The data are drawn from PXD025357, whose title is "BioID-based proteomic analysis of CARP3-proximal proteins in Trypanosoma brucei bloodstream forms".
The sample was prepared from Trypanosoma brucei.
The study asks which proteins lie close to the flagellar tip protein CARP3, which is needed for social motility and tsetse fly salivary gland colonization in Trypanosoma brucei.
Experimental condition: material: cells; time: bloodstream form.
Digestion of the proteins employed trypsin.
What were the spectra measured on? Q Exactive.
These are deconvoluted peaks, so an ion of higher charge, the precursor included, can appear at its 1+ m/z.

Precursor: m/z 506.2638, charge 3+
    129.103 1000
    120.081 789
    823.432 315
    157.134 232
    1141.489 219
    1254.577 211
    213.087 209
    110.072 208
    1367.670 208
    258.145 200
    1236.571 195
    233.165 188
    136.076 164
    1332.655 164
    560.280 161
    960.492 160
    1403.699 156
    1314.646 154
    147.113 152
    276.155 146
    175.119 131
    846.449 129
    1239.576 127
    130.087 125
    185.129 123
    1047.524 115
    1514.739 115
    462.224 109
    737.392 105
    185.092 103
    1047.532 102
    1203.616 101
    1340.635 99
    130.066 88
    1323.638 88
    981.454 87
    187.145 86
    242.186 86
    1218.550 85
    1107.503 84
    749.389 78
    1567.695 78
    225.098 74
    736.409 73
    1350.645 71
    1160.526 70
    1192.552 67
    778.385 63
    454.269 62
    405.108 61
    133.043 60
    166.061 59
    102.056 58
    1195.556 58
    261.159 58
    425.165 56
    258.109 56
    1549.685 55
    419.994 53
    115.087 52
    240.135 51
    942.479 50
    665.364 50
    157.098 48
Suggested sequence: LAEGVSHSATLFER [0.99]
Elemental formula: C66H105N19O22 | Calculated monoisotopic mass: 1515.7682 Da | Precursor error: +0.9 ppm | Share of listed intensity explained: 33% | From protein: TOG domain-containing protein (Tb11.01.7010, Q381P8) | Residues: 234-247 | Species: Trypanosoma brucei | Neutral mass: 1515.770 Da
Fragment matches:
- 102.056: immonium E
- 110.072: immonium H
- 120.081: immonium F
- 157.134: a2
- 175.119: y1
- 185.129: b2
- 258.109: internal-AEG
- 665.364: y5
- 823.432: y7
- 942.479: y8-H2O
- 960.492: y8
- 1047.524: y9
- 1203.616: y11
- 1314.646: y12-H2O
- 1332.655: y12
- 1403.699: y13